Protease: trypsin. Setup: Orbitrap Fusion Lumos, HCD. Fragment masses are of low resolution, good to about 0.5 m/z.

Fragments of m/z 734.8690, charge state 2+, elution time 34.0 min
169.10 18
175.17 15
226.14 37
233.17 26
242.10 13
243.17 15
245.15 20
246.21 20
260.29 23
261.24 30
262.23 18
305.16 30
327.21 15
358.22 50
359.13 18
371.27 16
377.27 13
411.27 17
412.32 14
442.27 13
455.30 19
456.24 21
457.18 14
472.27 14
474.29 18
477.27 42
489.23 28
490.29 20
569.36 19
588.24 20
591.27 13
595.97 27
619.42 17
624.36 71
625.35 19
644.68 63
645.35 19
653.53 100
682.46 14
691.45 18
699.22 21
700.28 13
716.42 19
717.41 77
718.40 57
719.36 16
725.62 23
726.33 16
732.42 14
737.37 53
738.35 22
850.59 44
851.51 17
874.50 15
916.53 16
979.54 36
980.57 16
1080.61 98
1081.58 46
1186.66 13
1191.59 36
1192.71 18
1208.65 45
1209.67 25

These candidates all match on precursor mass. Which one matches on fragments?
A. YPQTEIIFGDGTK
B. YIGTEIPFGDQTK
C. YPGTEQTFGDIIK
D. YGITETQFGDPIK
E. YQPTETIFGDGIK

The answer is YPQTEIIFGDGTK, option A. How many b and y ions match? 13 for A, 2 for B, 5 for C, 5 for D and 10 for E.

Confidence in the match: 99%
Peak annotations:
233.17: a_2
243.17: b_2-H2O
261.24: b_2
305.16: y_3
371.27: b_3-H2O
472.27: b_4-H2O
477.27: y_5
490.29: b_4
591.27: a_5
619.42: b_5
624.36: y_6
625.35: y_6 iso1
653.53: y_12++
732.42: b_6
737.37: y_7
738.35: y_7 iso1
850.59: y_8
851.51: y_8 iso1
979.54: y_9
980.57: y_9 iso1
1080.61: y_10
1081.58: y_10 iso1
1191.59: y_11-NH3
1192.71: y_11-NH3 iso1
1208.65: y_11
1209.67: y_11 iso1